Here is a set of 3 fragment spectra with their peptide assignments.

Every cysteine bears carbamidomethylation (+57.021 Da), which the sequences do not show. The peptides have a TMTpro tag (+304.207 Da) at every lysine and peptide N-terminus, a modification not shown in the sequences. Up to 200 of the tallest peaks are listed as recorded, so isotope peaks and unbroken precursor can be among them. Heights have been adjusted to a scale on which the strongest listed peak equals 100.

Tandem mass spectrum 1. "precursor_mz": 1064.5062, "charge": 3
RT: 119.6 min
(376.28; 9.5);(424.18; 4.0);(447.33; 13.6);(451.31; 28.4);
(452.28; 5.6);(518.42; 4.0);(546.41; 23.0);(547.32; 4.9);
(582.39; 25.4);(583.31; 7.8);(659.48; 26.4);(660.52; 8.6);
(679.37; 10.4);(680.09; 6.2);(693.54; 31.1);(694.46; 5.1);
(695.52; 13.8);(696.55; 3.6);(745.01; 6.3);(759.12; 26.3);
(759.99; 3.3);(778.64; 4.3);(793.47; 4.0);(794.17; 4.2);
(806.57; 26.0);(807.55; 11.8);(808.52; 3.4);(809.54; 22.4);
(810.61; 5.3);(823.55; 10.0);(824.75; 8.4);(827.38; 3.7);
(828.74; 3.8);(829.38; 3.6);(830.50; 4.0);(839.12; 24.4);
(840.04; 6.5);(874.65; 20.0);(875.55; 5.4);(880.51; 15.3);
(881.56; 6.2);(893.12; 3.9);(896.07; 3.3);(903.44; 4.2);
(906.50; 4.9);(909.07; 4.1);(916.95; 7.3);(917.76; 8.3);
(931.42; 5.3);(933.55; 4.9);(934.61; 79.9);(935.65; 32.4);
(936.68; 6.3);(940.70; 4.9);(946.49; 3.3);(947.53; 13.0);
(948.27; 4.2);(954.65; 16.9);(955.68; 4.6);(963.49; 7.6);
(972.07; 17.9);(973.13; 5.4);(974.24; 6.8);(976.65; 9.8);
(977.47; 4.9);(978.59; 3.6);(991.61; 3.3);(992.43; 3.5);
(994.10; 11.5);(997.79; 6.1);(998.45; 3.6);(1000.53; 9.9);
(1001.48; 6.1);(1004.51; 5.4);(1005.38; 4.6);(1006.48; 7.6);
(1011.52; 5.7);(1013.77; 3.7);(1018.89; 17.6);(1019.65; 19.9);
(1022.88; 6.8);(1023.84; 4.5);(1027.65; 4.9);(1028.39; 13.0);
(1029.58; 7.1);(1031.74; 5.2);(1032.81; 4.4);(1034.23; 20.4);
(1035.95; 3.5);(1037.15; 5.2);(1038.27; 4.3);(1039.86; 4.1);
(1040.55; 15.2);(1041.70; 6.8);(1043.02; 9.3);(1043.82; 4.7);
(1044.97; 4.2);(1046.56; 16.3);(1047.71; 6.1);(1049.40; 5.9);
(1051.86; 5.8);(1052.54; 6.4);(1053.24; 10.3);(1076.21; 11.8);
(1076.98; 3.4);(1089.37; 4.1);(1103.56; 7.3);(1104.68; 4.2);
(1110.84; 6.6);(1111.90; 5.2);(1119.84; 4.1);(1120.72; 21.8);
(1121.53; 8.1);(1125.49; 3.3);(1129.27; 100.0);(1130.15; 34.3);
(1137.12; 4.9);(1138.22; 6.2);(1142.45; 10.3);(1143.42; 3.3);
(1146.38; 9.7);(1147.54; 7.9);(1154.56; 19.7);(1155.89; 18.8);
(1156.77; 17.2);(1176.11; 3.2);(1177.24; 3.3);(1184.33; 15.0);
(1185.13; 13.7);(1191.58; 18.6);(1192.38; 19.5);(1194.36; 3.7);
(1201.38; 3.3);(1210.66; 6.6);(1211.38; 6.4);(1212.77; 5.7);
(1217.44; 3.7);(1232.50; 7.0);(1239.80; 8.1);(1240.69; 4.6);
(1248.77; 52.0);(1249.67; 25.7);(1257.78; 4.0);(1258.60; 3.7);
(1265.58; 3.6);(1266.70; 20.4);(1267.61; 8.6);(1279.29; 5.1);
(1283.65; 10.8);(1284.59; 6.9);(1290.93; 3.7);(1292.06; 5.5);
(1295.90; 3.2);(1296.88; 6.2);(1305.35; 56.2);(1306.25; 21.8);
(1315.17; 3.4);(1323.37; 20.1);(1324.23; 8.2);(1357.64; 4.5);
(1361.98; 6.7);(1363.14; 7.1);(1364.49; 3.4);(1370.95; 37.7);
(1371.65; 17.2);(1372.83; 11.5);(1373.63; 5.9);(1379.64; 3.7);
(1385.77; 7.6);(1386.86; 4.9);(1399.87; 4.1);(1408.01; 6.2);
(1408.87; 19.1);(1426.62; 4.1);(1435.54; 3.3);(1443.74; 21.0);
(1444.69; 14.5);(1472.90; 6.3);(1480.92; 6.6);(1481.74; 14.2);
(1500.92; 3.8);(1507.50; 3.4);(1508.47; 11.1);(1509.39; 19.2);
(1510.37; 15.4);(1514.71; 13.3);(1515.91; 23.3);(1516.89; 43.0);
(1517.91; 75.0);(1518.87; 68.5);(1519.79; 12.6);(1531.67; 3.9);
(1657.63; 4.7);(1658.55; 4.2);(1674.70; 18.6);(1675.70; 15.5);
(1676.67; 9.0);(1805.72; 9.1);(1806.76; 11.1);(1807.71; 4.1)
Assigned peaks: 451.31 (y1) | 582.39 (y2) | 695.52 (y3) | 809.54 (y4) | 880.51 (y5) | 1040.55 (y6) | 1154.56 (y7) | 1283.65 (y8) | 1443.74 (y9) | 1514.71 (y10) | 1674.70 (y11) | 1805.72 (y12) | 903.44 (y12++) | 972.07 (y13++) | 1000.53 (y14++) | 1129.27 (y16++) | 1323.37 (y19++) | 376.28 (b1) | 447.33 (b2) | 546.41 (b3) | 659.48 (b4) | 806.57 (b5) | 934.61 (b6) | 1031.74 (b7) | 1385.77 (b10) | 693.54 (b10++) | 1516.89 (b11) | 759.12 (b11++) | 839.12 (b12++) | 874.65 (b13++) | 954.65 (b14++) | 1018.89 (b15++) | 1076.21 (b16++) | 1305.35 (b20++) | 1370.95 (b21++) | 1239.80 (b19-H2O++) | 518.42 (a3) | 1191.58 (b18++ or b8) | 1248.77 (b19++ or b9) | 1266.70 (y18++ or y8-NH3) | 452.28 (y1 isotope) | 547.32 (b3 isotope) | 583.31 (y2 isotope) | 660.52 (b4 isotope) | 696.55 (y3 isotope) | 807.55 (b5 isotope) | 810.61 (y4 isotope) | 881.56 (y5 isotope) | 935.65 (b6 isotope) | 1041.70 (y6 isotope) | 1284.59 (y8 isotope) | 1386.86 (b10 isotope) | 1444.69 (y9 isotope) | 1675.70 (y11 isotope) | 1806.76 (y12 isotope)
Rank 1: AAVLFQPCGHMCACENCANLMK at M+1 [probable, 95%]; else AAVLFQPCGHMCACEN[+0.9840]CANLMK [outside chance, 5%]
The 1 Da shift has two readings: isotope or deamidation.
Mods: only the fixed ones; Formula: C121[13C]14H218N34[15N]4O38S6; Calculated mass: 3189.4970 Da; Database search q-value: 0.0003; From protein: E3 ubiquitin-protein ligase MIB1 (MIB1, Q86YT6); Location: 874-895; Stretches of unproven order: none

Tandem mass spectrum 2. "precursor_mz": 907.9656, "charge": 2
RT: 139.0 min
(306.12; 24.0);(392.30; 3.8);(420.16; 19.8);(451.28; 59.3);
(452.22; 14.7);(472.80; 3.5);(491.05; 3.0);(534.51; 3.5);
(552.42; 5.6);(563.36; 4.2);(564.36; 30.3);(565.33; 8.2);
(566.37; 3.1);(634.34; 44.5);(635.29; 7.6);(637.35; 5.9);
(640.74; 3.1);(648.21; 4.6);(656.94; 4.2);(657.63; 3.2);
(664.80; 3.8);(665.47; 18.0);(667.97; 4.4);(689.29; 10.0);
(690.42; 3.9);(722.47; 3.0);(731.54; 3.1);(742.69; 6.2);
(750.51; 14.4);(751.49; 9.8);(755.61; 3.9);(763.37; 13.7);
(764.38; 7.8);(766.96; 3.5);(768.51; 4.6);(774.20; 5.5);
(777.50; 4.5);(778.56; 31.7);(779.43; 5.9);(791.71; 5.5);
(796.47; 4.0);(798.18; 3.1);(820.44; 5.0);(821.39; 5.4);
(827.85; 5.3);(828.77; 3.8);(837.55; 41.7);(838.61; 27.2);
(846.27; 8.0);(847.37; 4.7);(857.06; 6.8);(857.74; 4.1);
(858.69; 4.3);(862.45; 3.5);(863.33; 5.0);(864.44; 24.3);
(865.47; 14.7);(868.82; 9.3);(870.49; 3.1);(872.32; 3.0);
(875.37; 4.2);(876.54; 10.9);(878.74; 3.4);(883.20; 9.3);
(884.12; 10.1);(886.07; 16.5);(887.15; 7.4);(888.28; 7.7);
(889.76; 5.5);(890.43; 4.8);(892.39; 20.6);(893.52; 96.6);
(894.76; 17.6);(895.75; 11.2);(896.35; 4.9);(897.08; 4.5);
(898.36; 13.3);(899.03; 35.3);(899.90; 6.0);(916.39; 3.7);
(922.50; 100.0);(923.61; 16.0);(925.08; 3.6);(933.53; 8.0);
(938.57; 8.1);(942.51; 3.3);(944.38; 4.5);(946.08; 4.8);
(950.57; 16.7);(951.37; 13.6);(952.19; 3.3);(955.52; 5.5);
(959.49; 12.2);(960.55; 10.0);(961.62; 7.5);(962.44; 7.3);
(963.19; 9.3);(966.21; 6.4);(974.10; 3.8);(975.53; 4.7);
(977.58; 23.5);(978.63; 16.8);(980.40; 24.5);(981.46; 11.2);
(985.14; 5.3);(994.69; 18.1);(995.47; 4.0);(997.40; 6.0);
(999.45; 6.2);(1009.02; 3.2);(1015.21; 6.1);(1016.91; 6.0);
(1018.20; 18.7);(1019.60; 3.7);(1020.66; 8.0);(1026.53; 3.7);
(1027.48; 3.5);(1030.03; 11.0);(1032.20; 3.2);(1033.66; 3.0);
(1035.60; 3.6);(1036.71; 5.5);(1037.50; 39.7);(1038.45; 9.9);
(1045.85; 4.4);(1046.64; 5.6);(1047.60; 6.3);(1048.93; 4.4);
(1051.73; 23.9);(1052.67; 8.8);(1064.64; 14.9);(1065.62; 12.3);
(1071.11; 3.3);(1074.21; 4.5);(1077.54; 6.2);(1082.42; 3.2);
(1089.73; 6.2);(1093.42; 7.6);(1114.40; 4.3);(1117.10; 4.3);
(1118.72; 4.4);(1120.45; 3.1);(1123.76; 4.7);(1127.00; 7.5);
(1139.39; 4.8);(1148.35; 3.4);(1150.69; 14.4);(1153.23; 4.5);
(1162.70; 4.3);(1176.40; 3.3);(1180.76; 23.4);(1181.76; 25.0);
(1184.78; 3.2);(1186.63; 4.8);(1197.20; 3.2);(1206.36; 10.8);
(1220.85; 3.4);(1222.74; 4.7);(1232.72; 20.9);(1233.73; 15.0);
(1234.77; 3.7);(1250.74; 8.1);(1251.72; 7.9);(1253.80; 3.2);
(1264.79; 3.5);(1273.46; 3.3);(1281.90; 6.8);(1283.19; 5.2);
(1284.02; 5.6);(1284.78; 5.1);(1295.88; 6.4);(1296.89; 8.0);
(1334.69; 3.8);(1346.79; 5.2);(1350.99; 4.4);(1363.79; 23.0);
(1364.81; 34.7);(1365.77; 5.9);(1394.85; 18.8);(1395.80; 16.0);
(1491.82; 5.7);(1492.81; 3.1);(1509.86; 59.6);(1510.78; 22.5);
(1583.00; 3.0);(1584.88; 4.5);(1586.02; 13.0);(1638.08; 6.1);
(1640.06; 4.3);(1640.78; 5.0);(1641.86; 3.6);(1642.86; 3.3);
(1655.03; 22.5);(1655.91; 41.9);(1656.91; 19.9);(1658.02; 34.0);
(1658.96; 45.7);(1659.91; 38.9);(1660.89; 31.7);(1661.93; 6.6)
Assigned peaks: 306.12 (y2) | 922.50 (y8) | 1037.50 (y9) | 392.30 (b1) | 552.42 (b2) | 778.56 (b4) | 893.52 (b5) | 950.57 (b6) | 1051.73 (b7) | 1394.85 (b10) | 1509.86 (b11) | 1640.78 (b12) | 876.54 (b5-NH3) | 933.53 (b6-NH3) | 1033.66 (b7-H2O) | 1491.82 (b11-H2O) | 637.35 (a3) | 750.51 (a4) | 665.47 (b3 or y5) | 1150.69 (y10 or b8) | 899.03 (parent-H2O++) | 779.43 (b4 isotope) | 923.61 (y8 isotope) | 1038.45 (y9 isotope) | 1052.67 (b7 isotope) | 1395.80 (b10 isotope) | 1510.78 (b11 isotope) | 1641.86 (b12 isotope)
Rank 1: SCILN[+0.9840]GTVMLDMR [secure, 99%]
Mods: deamidation on N5; Formula: C69[13C]7H132N18[15N]2O24S3; Calculated mass: 1813.9061 Da; Precursor error: +5.8 ppm; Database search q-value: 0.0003; From protein: Sodium bicarbonate cotransporter 3 (SLC4A7, Q9Y6M7); Location: 167-179; Stretches of unproven order: V8-L10

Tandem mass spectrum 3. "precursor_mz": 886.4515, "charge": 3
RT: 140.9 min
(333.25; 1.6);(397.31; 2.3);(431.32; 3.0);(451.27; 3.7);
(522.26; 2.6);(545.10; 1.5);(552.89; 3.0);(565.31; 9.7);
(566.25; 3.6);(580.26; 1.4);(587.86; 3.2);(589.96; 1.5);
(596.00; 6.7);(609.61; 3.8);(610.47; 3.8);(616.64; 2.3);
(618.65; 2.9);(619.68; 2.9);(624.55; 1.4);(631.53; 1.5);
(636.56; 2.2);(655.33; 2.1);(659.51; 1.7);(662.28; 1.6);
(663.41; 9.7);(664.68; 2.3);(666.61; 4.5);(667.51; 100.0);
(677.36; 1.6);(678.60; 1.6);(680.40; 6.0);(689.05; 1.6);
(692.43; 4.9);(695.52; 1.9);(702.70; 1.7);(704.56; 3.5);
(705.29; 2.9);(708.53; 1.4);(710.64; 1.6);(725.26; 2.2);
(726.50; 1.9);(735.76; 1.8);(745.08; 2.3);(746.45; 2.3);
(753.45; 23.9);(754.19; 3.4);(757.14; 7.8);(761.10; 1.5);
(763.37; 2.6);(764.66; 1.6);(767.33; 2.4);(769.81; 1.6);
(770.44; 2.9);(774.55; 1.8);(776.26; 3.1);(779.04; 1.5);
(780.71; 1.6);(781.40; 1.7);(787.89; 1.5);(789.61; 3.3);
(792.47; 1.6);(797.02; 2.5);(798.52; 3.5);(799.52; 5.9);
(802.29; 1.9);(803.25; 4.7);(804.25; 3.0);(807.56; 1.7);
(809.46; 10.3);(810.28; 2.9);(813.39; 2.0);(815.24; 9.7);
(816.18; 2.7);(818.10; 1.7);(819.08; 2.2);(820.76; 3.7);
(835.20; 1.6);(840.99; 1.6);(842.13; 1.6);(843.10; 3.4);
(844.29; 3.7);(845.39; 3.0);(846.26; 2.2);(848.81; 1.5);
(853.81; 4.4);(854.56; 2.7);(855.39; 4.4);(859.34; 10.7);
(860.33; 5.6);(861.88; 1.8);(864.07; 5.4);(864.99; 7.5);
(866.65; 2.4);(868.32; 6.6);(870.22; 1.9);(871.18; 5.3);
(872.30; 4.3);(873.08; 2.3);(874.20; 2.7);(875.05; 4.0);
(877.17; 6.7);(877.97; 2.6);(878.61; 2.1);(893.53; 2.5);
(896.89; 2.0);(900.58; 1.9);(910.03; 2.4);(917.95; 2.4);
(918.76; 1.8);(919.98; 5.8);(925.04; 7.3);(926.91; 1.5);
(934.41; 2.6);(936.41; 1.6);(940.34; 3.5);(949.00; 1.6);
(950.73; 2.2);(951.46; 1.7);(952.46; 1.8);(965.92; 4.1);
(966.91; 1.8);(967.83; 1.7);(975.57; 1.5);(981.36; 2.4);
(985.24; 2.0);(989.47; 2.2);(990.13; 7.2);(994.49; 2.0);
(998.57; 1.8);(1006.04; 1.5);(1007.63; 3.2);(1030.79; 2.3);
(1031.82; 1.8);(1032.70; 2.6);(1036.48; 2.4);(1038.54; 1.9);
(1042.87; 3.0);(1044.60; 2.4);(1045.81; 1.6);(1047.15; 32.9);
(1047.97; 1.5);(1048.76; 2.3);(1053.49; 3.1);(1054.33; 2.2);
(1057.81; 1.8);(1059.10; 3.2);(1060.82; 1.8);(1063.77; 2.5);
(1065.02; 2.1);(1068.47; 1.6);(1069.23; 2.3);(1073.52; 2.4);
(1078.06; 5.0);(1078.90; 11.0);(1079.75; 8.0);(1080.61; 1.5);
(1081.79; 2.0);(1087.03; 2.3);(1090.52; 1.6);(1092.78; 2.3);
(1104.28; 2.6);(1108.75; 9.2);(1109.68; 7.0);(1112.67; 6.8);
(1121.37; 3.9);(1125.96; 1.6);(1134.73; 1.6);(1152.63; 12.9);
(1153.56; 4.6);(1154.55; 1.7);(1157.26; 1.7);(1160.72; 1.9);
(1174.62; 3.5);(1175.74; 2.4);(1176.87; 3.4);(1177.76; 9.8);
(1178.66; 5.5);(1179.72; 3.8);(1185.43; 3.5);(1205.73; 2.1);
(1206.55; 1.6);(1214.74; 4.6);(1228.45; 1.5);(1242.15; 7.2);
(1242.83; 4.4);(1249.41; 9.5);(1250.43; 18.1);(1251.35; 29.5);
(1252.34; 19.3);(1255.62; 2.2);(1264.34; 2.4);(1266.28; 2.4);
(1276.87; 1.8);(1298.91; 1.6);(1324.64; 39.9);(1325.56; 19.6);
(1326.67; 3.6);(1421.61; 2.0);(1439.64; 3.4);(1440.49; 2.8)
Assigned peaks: 565.31 (y4) | 680.40 (y5) | 809.46 (y6) | 1053.49 (y8) | 1152.63 (y9) | 1324.64 (y11) | 1439.64 (y12) | 667.51 (b9++) | 753.45 (b11++) | 859.34 (b13++) | 1047.15 (b16++) | 1177.76 (b18++) | 566.25 (y4 isotope) | 810.28 (y6 isotope) | 1054.33 (y8 isotope) | 1153.56 (y9 isotope) | 1325.56 (y11 isotope) | 1440.49 (y12 isotope)
Rank 1: ESAIRPFIN[+0.9840]GDVIMEDFNER [secure, 98%]
Mods: deamidation on N9; Formula: C110[13C]7H182N28[15N]2O38S; Calculated mass: 2656.3128 Da; Precursor error: +7.5 ppm; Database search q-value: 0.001; From protein: Nucleosome-remodeling factor subunit BPTF (BPTF, Q12830); Location: 1585-1604; Stretches of unproven order: E1-I8, G10-D11, F17-N18, E19-R20

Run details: The sample derives from Homo sapiens. The digestion used trypsin. MS/MS on Orbitrap Fusion, fragmentation by CID. Low-resolution MS/MS; allow 0.5 m/z on fragment masses.